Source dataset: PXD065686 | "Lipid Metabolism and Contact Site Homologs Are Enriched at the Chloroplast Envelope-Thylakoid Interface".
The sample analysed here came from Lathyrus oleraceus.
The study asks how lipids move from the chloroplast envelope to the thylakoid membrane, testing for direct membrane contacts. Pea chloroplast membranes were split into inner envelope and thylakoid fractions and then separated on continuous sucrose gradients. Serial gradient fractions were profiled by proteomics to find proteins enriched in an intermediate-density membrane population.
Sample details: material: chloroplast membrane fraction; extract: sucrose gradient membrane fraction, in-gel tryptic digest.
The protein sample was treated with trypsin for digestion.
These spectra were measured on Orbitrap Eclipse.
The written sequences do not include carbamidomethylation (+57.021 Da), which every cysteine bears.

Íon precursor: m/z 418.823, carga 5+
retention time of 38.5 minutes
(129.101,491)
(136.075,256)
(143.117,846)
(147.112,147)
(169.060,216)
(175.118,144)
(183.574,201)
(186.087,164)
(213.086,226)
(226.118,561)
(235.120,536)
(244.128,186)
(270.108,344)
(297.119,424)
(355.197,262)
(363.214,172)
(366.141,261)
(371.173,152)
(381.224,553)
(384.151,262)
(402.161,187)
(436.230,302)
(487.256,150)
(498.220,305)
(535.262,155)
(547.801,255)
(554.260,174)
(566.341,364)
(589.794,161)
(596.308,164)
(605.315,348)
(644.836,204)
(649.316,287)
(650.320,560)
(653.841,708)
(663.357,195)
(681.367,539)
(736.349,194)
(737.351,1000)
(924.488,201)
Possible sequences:
  EGQSIGIVPDGIDKN[Deamidated]GKPHK	90%
Modified residues: deamidation on N15
Formula: C90H148N26O31
Theoretical neutral mass: 2089.0804 Da
Bonds covered: 9 of 19
Precursor neutral mass: 2089.079 Da
Interpreted peaks: y12++ = 653.841, y3+ = 381.224, y6+ = 681.367, internal PH = 235.120, y1-H2O+ = 129.101, b3-H2O+ = 297.119, y5+ = 566.341, y11++ = 605.315, internal PDG = 270.108, b5-NH3+ = 498.220, y12+++ = 436.230, b4-H2O+ = 384.151, y10++ = 547.801, internal PD = 213.086, b2-H2O+ = 169.060, y12-H2O++ = 644.836, y8+ = 924.488, b4+ = 402.161, internal DK = 244.128, b6-H2O+ = 554.260, y3-H2O+ = 363.214, y11-H2O++ = 596.308, internal GQ = 186.087, y1+ = 147.112